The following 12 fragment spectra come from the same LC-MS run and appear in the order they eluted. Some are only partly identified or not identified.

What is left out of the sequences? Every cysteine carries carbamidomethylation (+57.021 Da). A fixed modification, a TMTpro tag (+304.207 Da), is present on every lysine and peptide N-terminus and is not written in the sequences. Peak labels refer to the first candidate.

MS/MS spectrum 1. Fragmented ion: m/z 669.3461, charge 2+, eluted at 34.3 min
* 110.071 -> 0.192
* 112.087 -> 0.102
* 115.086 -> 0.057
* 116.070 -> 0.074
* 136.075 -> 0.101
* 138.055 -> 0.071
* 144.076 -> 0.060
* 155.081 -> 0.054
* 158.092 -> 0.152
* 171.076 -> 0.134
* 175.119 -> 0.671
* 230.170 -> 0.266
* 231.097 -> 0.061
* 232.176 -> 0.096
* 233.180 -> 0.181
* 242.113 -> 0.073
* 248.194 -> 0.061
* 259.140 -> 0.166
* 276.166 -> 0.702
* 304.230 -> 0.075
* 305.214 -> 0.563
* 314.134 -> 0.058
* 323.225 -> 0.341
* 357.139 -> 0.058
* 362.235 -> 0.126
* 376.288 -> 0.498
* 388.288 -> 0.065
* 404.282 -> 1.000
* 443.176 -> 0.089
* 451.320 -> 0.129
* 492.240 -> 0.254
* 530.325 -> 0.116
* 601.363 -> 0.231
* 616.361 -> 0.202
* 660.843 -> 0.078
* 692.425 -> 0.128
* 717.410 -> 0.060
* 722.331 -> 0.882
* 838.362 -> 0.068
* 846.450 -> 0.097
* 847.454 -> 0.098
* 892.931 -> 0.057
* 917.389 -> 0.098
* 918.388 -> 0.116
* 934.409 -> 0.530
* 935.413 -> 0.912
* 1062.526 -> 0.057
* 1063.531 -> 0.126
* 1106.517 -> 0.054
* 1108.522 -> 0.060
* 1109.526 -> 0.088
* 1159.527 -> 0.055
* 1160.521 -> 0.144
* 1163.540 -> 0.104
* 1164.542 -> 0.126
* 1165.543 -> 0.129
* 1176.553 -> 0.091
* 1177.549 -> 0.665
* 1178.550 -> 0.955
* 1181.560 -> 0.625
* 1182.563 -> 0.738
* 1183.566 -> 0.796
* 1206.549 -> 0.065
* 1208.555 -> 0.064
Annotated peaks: 175.119 y1, 276.166 y2, 492.240 y4, 722.331 y6, 934.409 y8, 404.282 b1, 616.361 b3, 717.410 b4, 846.450 b5, 1062.526 b7, 158.092 y1-NH3, 259.140 y2-NH3, 917.389 y8-NH3, 376.288 a1, 314.134 internal PDT, 443.176 internal PDTE, 112.087 Imm-R-NH3, 305.214 whole tag, 847.454 b5 M+1
Proposed peptides:
1) VPDTESETR, 0.99
Explained intensity: 41%
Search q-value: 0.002
Measured neutral mass: 1336.678 Da
Specificity: one end was not made by the enzyme

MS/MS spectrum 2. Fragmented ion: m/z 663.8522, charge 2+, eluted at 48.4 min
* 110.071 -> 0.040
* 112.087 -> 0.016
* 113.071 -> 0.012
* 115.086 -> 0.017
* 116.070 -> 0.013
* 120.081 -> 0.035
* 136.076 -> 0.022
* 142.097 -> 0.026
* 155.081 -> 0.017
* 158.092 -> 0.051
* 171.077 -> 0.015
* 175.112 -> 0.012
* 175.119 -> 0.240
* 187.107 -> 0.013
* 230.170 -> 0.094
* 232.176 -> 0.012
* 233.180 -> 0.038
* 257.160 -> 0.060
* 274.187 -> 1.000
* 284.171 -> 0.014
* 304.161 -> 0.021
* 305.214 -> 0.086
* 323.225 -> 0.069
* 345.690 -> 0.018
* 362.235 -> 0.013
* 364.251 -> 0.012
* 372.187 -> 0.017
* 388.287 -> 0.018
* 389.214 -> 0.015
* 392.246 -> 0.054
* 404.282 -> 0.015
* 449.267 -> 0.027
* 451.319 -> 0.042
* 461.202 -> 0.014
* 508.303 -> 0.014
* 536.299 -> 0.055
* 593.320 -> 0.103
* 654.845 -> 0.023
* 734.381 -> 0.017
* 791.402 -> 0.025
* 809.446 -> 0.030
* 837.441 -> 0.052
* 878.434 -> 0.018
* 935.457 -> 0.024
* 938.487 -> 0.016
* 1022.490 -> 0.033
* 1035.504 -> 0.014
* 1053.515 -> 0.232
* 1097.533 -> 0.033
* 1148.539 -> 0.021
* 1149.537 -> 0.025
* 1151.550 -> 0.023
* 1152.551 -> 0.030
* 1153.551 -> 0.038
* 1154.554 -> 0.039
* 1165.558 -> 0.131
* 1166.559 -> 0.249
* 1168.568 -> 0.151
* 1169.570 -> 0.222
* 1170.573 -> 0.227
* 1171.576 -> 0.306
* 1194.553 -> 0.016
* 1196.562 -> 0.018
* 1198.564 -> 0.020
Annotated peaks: 175.119 y1, 274.187 y2, 389.214 y3, 734.381 y6, 791.402 y7, 878.434 y8, 935.457 y9, 392.246 b1, 449.267 b2, 536.299 b3, 593.320 b4, 837.441 b6, 938.487 b7, 1053.515 b8, 158.092 y1-NH3, 257.160 y2-NH3, 372.187 y3-NH3, 1035.504 b8-H2O, 364.251 a1, 508.303 a3, 809.446 a6, 654.845 parent-H2O++, 155.081 internal GP, 461.202 internal PFTD, 112.087 Imm-R-NH3, 120.081 Imm-F, 305.214 whole tag
Proposed peptides:
1) SGSGPFTDVR, 0.99
Explained intensity: 52%
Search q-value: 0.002
Measured neutral mass: 1325.690 Da
Specificity: one end was not made by the enzyme

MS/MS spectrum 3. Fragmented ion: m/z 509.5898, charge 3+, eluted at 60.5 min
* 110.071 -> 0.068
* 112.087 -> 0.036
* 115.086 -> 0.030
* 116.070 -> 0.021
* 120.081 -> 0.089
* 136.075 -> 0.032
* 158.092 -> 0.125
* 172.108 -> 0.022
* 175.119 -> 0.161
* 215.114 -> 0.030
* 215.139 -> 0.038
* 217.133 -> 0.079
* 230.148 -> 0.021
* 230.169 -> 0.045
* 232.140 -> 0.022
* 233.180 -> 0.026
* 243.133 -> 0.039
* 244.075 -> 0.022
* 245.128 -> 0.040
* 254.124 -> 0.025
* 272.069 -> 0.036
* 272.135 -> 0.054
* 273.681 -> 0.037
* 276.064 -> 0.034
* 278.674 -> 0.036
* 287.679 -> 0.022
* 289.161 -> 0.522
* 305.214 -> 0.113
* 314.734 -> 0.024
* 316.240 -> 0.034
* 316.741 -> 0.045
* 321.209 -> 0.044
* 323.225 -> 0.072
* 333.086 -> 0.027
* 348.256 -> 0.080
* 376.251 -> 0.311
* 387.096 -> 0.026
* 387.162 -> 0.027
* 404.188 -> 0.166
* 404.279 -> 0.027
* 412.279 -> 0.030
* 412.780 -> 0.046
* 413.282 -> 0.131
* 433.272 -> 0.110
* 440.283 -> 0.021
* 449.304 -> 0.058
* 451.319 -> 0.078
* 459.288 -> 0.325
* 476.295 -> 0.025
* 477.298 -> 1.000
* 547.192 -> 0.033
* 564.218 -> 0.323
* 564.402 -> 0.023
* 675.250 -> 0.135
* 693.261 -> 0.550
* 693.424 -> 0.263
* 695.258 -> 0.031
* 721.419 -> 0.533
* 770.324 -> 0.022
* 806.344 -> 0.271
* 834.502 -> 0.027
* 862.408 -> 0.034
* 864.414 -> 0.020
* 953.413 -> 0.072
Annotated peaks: 175.119 y1, 232.140 y2, 289.161 y3, 404.188 y4, 564.218 y5, 693.261 y6, 806.344 y7, 953.413 y8, 376.251 b1, 477.298 b2, 721.419 b4, 834.502 b5, 158.092 y1-NH3, 215.114 y2-NH3, 272.135 y3-NH3, 387.162 y4-NH3, 547.192 y5-NH3, 675.250 y6-H2O, 459.288 b2-H2O, 348.256 a1, 449.304 a2, 693.424 a4, 215.139 internal IE-CO, 217.133 internal PF-CO, 243.133 internal IE, 245.128 internal PF, 276.064 internal CN(+0.98), 333.086 internal CN(+0.98)G, 112.087 Imm-R-NH3, 120.081 Imm-F, 305.214 whole tag
Proposed peptides:
1) ATPFIECN(+0.98)GGR, 0.99
Explained intensity: 81%
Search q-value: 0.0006
Measured neutral mass: 1525.748 Da

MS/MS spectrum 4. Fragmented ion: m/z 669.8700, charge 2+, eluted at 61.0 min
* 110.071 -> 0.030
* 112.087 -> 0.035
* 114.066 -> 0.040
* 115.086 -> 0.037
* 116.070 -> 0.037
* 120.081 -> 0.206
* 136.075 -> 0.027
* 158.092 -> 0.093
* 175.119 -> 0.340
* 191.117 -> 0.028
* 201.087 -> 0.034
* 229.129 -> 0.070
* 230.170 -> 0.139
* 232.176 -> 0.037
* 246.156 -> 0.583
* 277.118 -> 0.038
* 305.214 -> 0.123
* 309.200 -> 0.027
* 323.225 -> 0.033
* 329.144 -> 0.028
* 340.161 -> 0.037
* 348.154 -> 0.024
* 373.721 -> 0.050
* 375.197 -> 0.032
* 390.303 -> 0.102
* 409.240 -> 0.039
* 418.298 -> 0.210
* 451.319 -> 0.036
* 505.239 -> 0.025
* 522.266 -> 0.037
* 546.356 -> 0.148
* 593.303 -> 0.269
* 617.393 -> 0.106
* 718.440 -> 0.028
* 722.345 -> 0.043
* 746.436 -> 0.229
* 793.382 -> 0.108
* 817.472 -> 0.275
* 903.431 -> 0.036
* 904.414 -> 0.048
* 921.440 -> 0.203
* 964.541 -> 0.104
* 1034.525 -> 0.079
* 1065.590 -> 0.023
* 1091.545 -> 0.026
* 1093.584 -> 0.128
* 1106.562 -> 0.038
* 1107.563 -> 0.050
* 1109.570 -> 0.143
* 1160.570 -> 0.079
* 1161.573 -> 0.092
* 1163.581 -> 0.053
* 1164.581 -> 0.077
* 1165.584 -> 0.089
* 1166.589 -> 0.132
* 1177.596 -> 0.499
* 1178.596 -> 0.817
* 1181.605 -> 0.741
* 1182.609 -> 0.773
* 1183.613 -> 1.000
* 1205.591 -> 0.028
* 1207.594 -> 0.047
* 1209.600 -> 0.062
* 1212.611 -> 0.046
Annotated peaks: 175.119 y1, 246.156 y2, 375.197 y3, 522.266 y4, 593.303 y5, 722.345 y6, 793.382 y7, 921.440 y8, 418.298 b1, 546.356 b2, 617.393 b3, 746.436 b4, 817.472 b5, 964.541 b6, 1093.584 b7, 158.092 y1-NH3, 229.129 y2-NH3, 505.239 y4-NH3, 903.431 y8-H2O, 904.414 y8-NH3, 390.303 a1, 718.440 a4, 1065.590 a7, 329.144 internal QAE, 348.154 internal EAF, 112.087 Imm-R-NH3, 120.081 Imm-F, 305.214 whole tag
Proposed peptides:
1) LQAEAFQ(+0.98)AR, 0.99
Explained intensity: 40%
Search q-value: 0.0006
Measured neutral mass: 1337.725 Da

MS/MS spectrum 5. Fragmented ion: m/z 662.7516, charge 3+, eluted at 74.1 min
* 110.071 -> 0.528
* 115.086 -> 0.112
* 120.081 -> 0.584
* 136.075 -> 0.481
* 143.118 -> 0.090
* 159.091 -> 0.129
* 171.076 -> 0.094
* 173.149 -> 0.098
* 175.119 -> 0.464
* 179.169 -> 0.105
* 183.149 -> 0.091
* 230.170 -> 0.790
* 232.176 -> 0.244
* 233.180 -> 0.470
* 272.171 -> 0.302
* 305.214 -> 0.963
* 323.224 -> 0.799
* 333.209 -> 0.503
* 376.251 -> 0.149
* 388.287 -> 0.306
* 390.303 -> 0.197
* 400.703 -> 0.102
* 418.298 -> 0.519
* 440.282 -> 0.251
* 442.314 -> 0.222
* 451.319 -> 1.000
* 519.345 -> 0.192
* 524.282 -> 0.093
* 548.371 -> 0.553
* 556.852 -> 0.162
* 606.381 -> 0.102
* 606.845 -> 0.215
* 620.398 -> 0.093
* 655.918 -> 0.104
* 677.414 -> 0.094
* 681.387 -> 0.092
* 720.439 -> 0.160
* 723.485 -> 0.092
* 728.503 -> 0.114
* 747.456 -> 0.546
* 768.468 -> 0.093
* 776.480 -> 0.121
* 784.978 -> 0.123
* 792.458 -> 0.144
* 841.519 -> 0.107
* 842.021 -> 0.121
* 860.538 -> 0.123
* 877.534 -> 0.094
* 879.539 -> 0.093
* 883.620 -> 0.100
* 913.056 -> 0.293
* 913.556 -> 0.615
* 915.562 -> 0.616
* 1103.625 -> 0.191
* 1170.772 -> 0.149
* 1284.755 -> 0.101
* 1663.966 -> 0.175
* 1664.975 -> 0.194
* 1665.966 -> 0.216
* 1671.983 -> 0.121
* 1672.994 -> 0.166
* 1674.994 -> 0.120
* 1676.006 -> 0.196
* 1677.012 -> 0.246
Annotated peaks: 451.319 y1, 883.620 y2, 442.314 y2++, 620.398 y5++, 784.978 y8++, 418.298 b1, 519.345 b2, 747.456 b4, 860.538 b5, 1103.625 b7, 768.468 b8++, 390.303 a1, 305.214 whole tag
Proposed peptides:
1) LTLDIQN(+0.98)KK, 0.75
2) LTLDIQ(+0.98)NKK, 0.25
Positional isomers that this scan does not fully resolve.
Measured neutral mass: 1985.233 Da

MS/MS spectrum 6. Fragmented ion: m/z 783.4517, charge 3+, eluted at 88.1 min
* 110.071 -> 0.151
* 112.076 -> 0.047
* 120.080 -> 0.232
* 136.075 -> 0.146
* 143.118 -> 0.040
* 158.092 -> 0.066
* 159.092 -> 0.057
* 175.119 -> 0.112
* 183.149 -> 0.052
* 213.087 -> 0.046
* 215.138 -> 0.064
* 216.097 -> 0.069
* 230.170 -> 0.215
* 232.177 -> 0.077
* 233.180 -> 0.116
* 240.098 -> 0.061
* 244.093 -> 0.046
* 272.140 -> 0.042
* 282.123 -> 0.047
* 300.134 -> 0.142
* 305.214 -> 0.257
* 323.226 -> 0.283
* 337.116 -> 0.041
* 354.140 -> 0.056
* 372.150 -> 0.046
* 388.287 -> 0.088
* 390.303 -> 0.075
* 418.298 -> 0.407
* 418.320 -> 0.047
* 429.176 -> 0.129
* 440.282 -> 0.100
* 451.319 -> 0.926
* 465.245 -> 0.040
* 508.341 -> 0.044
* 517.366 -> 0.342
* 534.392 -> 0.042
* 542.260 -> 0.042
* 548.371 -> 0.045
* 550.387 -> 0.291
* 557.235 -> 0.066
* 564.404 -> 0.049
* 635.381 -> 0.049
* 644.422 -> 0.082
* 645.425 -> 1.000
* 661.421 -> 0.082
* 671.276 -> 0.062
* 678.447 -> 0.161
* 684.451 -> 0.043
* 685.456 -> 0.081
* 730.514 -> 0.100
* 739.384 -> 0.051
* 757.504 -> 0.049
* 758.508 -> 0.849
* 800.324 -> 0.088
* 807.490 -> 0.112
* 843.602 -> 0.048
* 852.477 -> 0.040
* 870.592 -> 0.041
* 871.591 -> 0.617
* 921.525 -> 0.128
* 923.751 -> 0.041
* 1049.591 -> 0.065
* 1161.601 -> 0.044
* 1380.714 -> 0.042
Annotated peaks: 451.319 y1, 550.387 y2, 678.447 y3, 807.490 y4, 921.525 y5, 1049.591 y6, 1380.714 y8, 739.384 y9++, 418.298 b1, 517.366 b2, 645.425 b3, 758.508 b4, 871.591 b5, 661.421 y3-NH3, 1161.601 y7-NH3, 390.303 a1, 730.514 a4, 843.602 a5, 216.097 internal NE-CO, 244.093 internal NE, 272.140 internal PW(+15.99)-CO, 300.134 internal PW(+15.99), 354.140 internal EQN-H2O, 372.150 internal EQN, 429.176 internal PW(+15.99)E, 542.260 internal LPW(+15.99)E, 557.235 internal PW(+15.99)EQ, 671.276 internal PW(+15.99)EQN, 800.324 internal PW(+15.99)EQNE, 159.092 Imm-W, 305.214 whole tag
Proposed peptides:
1) IVQILPW(+15.99)EQNEQVK, 0.50
2) IVQILP(+15.99)WEQNEQVK, 0.25
Positional isomers that this scan does not fully resolve.
Measured neutral mass: 2347.333 Da

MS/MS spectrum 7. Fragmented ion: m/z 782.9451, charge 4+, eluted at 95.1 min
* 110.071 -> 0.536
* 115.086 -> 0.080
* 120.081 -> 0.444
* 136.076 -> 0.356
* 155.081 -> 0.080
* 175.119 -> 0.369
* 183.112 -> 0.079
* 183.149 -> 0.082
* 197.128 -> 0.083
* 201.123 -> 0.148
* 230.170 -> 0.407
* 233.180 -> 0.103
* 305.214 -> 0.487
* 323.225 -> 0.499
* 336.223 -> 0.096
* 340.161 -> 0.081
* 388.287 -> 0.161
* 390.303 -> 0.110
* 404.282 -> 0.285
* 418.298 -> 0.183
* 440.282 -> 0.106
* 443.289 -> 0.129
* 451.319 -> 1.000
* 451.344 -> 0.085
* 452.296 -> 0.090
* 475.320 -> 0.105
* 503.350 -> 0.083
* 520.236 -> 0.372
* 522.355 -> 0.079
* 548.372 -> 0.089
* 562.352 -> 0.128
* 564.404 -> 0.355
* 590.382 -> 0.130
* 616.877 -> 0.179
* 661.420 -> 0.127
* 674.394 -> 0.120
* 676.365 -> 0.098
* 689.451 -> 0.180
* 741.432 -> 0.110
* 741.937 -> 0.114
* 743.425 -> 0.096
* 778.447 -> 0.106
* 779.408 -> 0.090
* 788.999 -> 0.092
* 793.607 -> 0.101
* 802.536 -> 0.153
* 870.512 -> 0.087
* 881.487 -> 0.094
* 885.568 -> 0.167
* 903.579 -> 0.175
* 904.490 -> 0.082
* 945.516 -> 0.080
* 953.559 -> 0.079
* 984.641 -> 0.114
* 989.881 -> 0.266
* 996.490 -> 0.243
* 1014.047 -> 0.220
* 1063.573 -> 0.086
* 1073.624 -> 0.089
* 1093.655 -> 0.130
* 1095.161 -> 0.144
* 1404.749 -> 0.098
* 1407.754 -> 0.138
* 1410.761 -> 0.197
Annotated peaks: 451.319 y1, 743.425 y3, 616.877 y5++, 674.394 y6++, 881.487 y9++, 945.516 y10++, 1014.047 y11++, 676.365 y11+++, 1063.573 y12++, 404.282 b1, 503.350 b2, 590.382 b3, 689.451 b4, 802.536 b5, 903.579 b6, 741.432 b11++, 885.568 b6-H2O, 984.641 b7-H2O, 778.447 parent-NH3++++, 110.071 Imm-H, 136.076 Imm-Y, 305.214 whole tag, 741.937 b11++ M+1
Proposed peptides:
1) VVSVLTVVHQDWLN(+0.98)GKEYK via the M+1 peak, 0.90
Explained intensity: 43%
Measured neutral mass: 3127.751 Da (M+1 peak)

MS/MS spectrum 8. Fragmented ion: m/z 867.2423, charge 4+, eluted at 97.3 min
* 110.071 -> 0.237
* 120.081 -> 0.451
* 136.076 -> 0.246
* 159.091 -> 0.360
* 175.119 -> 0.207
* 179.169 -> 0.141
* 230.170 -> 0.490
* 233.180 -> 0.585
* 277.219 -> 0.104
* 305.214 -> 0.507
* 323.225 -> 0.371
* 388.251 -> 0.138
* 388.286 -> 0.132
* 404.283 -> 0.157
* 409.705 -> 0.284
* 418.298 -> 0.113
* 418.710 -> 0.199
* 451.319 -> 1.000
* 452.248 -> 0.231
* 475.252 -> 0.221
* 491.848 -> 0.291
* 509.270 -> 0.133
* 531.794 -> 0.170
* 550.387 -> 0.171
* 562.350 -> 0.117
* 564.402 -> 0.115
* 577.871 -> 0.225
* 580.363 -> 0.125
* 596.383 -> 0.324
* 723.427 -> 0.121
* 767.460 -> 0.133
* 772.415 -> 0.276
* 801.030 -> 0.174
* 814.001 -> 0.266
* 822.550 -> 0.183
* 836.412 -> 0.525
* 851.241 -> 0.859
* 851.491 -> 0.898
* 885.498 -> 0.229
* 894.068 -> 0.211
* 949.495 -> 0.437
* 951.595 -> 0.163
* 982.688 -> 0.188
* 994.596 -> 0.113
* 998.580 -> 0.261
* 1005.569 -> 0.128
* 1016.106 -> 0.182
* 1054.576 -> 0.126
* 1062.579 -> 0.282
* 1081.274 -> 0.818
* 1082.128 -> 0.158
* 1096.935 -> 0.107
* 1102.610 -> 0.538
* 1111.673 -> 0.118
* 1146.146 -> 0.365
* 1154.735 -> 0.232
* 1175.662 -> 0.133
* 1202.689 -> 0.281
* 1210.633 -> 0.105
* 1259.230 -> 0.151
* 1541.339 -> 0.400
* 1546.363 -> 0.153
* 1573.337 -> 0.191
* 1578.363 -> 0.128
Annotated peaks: no ion series assigned
Proposed peptides: no reliable match
Measured neutral mass: 3464.940 Da

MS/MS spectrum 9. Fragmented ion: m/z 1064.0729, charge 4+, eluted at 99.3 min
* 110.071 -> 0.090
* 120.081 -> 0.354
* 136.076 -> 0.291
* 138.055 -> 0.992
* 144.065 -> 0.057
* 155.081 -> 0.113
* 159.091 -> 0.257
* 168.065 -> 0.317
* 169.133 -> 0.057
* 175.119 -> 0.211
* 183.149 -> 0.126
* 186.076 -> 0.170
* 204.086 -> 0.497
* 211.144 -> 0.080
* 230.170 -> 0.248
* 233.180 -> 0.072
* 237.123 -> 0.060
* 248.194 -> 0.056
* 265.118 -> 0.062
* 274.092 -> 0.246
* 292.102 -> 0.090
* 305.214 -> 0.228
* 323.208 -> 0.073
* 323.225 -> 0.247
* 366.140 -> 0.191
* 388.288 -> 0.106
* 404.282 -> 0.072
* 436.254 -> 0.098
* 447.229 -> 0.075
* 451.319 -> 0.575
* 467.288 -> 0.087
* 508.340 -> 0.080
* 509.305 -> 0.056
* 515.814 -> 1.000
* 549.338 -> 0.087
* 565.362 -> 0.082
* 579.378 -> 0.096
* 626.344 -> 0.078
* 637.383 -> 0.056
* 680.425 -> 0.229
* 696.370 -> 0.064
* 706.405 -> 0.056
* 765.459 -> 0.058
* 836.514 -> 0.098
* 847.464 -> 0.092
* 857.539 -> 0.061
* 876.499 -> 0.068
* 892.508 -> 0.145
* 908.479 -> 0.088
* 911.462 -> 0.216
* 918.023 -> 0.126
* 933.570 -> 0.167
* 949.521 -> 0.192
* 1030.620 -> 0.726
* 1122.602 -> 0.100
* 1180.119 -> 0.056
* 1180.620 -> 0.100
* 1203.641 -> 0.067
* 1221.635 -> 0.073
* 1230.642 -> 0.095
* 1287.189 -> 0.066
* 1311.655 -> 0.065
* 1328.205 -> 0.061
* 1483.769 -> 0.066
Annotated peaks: 451.319 y1, 579.378 y2, 680.425 y3, 836.514 y5, 933.570 y6, 467.288 y6++, 1030.620 y7, 515.814 y7++, 436.254 b1, 549.338 b2, 696.370 b3, 911.462 b5, 949.521 b12++, 847.464 b5-CH4SO, 1221.635 b17-NH3++, 1328.205 b19-H2O++, 155.081 internal PG, 183.149 internal PI-CO, 211.144 internal PI, 237.123 internal TY-CO, 265.118 internal TY, 706.405 internal TGKD, 120.081 Imm-F, 136.076 Imm-Y, 159.091 Imm-W, 305.214 whole tag
Proposed peptides:
1) MIM(+15.99)TNPIATGKDPTFDTITYEWAPPGVTQK via the M+1 peak, 0.90
Explained intensity: 51%
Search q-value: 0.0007
Measured neutral mass: 4252.262 Da (M+1 peak)

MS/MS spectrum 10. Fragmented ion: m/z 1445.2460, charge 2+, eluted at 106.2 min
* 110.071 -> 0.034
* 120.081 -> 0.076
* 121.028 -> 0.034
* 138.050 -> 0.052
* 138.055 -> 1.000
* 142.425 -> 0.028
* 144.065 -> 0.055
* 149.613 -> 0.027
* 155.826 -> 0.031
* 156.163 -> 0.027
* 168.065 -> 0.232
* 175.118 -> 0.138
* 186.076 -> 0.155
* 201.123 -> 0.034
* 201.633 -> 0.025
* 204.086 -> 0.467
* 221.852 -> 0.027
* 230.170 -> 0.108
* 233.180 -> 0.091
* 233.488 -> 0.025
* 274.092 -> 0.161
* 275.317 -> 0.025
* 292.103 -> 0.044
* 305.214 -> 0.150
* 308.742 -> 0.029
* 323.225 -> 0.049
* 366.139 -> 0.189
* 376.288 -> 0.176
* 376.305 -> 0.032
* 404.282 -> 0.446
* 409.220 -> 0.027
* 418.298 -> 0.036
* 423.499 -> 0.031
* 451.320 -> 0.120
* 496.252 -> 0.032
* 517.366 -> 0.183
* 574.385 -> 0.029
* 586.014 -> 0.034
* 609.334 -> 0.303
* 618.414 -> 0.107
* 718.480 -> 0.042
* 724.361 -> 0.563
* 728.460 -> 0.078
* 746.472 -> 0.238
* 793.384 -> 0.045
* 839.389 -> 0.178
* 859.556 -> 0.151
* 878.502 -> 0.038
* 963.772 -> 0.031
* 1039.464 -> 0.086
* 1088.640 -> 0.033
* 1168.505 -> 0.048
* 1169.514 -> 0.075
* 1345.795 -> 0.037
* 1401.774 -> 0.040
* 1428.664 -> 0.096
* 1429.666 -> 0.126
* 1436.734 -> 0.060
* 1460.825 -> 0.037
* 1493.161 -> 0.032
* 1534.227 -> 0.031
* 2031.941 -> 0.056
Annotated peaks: 175.118 y1, 409.220 y3, 496.252 y4, 609.334 y5, 724.361 y6, 839.389 y7, 1039.464 y9, 1168.505 y10, 1428.664 y12, 404.282 b1, 517.366 b2, 618.414 b3, 746.472 b4, 859.556 b5, 1345.795 b10, 1460.825 b11, 728.460 b4-H2O, 376.288 a1, 718.480 a4, 201.123 internal SI, 120.081 Imm-F, 305.214 whole tag, 1169.514 y10 M+1, 1429.666 y12 M+1
Proposed peptides:
1) VLTQIGTSIQDFIEAEDDLSSFR via the M+1 peak, 0.99
Explained intensity: 49%
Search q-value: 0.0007
Measured neutral mass: 2888.477 Da (M+1 peak)

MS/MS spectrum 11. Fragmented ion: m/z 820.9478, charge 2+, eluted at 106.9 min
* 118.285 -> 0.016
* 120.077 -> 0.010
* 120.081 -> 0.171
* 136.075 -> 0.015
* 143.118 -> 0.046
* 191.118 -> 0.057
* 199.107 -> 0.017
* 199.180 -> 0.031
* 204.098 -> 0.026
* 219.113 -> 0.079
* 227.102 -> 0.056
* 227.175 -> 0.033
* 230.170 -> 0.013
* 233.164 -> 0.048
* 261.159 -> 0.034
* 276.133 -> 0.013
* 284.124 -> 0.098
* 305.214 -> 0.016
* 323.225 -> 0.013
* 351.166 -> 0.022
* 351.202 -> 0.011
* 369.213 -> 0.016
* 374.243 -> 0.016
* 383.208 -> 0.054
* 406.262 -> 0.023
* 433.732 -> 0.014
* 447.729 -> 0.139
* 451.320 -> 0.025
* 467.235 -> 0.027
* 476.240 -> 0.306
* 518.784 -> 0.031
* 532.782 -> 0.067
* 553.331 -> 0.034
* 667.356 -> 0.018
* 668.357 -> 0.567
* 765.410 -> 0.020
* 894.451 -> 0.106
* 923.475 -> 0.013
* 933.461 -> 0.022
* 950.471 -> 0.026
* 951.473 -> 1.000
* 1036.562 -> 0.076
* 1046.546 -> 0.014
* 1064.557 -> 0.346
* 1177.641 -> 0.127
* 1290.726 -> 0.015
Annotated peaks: 204.098 y3, 351.166 y4, 406.262 b1, 553.331 b2, 668.357 b3, 765.410 b4, 894.451 b5, 951.473 b6, 1064.557 b7, 1177.641 b8, 1290.726 b9, 933.461 b6-H2O, 1046.546 b7-H2O, 923.475 a6, 1036.562 a7, 191.118 internal FA-CO, 199.107 internal PE-CO, 199.180 internal IL-CO, 219.113 internal FA, 227.102 internal PE, 227.175 internal IL, 233.164 internal LF-CO, 261.159 internal LF, 276.133 internal FAG, 284.124 internal PEG, 374.243 internal LLF, 120.081 Imm-F, 305.214 whole tag
Proposed peptides:
1) TFDPEGILLFAGG, 0.99
Explained intensity: 78%
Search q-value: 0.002
Measured neutral mass: 1639.881 Da
Specificity: one end was not made by the enzyme

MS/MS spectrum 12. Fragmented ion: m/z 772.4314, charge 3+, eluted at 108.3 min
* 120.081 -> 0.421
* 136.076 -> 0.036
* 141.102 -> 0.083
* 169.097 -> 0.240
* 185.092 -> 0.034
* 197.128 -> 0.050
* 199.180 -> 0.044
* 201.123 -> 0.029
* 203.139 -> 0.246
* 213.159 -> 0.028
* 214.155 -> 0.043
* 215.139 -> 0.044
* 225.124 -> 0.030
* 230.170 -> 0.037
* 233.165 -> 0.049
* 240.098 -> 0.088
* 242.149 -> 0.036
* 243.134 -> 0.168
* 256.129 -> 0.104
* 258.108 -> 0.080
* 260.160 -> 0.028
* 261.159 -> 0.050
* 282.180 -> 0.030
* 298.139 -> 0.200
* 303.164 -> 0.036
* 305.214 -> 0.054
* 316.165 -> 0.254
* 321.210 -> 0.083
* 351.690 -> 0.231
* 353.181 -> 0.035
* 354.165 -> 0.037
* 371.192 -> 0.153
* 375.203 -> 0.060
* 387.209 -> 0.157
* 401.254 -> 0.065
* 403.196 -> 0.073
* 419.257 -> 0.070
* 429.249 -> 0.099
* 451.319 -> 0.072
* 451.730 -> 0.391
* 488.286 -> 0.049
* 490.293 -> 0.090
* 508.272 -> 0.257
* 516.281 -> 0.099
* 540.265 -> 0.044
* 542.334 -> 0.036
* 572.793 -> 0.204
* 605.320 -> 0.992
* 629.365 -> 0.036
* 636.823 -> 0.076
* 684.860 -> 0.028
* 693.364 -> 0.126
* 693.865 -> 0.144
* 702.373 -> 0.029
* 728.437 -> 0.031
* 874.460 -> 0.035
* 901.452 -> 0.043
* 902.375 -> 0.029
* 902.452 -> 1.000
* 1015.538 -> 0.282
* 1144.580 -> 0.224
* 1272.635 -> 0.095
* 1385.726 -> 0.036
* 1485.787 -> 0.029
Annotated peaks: 203.139 y2, 419.257 b1, 490.293 b2, 605.320 b3, 702.373 b4, 902.452 b6, 1015.538 b7, 1144.580 b8, 1272.635 b9, 1385.726 b10, 874.460 a6, 141.102 internal PA-CO, 169.097 internal PA, 185.092 internal SP, 201.123 internal LS, 213.159 internal IV, 214.155 internal QI-CO, 215.139 internal EL-CO, 225.124 internal EL-H2O, 233.165 internal FI-CO, 240.098 internal EQ-H2O, 242.149 internal QI, 243.134 internal EL, 256.129 internal SPA, 258.108 internal EQ, 261.159 internal FI, 298.139 internal PAE, 316.165 internal PAF, 353.181 internal LEQ-H2O, 371.192 internal LEQ, 403.196 internal SPAF, 429.249 internal PAFI, 540.265 internal PAELE, 542.334 internal PAFIL, 120.081 Imm-F, 305.214 whole tag
Proposed peptides:
1) NADPAELEQIVLSPAFILA, 0.99
Explained intensity: 69%
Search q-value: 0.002
Measured neutral mass: 2314.272 Da
Specificity: one end was not made by the enzyme

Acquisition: Organism of origin: Homo sapiens. Peptides were generated by digestion with trypsin. The instrument in this experiment was Orbitrap Exploris 480; ions were fragmented by HCD.